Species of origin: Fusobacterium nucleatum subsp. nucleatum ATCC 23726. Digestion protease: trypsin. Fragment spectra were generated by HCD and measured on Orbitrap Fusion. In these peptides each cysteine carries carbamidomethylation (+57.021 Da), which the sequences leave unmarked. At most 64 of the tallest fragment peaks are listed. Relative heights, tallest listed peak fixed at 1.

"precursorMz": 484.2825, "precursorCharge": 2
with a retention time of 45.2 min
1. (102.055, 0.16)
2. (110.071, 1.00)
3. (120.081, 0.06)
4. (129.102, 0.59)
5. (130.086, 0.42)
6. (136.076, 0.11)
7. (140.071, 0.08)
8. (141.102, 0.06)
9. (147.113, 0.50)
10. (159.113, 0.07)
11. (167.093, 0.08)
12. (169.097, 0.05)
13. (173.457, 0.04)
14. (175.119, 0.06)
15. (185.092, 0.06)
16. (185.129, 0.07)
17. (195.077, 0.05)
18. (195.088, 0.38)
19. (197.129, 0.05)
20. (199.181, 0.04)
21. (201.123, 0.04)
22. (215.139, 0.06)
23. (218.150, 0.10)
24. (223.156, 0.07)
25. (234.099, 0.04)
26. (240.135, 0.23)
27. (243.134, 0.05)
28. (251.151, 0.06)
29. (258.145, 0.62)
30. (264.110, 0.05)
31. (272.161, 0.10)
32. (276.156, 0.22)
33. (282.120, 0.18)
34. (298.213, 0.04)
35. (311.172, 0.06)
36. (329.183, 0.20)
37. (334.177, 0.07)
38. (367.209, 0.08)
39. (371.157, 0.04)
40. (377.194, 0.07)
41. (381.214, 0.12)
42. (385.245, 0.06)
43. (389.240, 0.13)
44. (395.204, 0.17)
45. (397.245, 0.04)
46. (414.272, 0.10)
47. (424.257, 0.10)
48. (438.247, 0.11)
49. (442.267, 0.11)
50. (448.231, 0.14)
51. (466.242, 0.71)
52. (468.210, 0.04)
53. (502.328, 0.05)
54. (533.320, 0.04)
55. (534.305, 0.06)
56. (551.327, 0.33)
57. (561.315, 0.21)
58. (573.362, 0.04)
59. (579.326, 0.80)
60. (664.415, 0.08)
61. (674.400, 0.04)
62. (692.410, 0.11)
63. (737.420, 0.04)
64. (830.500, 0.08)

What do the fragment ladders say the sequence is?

At charge 2+, a precursor m/z of 484.2825 gives a neutral mass of 966.550 Da.

y series, reading in from the C-terminus, initial value water plus a proton (19.018):
y1 147.113: +128.095 = K
y2 276.156: +129.043 = E
y3 389.240: +113.084 = L/I
y4 502.328: +113.088 = L/I
y5 573.362: +71.034 = A
y(n) 830.500: +257.138 = perhaps E + K, or R + T (order unknown)
From the last y ion to the whole peptide (MH+): 137.06 = H

b series from the N-terminal end, starting value H+ (1.007):
b2 195.088: +194.081 = perhaps G + H (order unknown)
b3 282.120: +87.032 = S
b4 395.204: +113.084 = L/I
b5 466.242: +71.038 = A
b6 579.326: +113.084 = L/I
b7 692.410: +113.084 = L/I
Taking water and the last b ion from MH+ leaves 257.14 = perhaps E + K, or R + T (order unknown)

Joining the ladders at b 195.088 and y 830.500: 57.02 = G

Peptide matched to the spectrum: HGSIALIEK, computed mass 966.550 Da. The steps do not tell L from I, so the letters chosen there are not shown by the ladders.

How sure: firm, 99%
Ion assignments: 102.055 immonium E, 110.071 immonium H, 129.102 y1-H2O, 130.086 y1-NH3, 147.113 y1, 167.093 a2, 185.129 IA internal, 195.088 b2, 201.123 SI internal, 215.139 IE-CO internal, 243.134 IE internal, 258.145 y2-H2O, 264.110 b3-H2O, 272.161 SIA internal, 276.156 y2, 282.120 b3, 298.213 IAL internal, 329.183 GSIA internal, 367.209 a4, 377.194 b4-H2O, 385.245 SIAL internal, 389.240 y3, 395.204 b4, 438.247 a5, 448.231 b5-H2O, 466.242 b5, 502.328 y4, 551.327 a6, 561.315 b6-H2O, 573.362 y5, 579.326 b6, 664.415 a7, 674.400 b7-H2O, 692.410 b7, 830.500 y8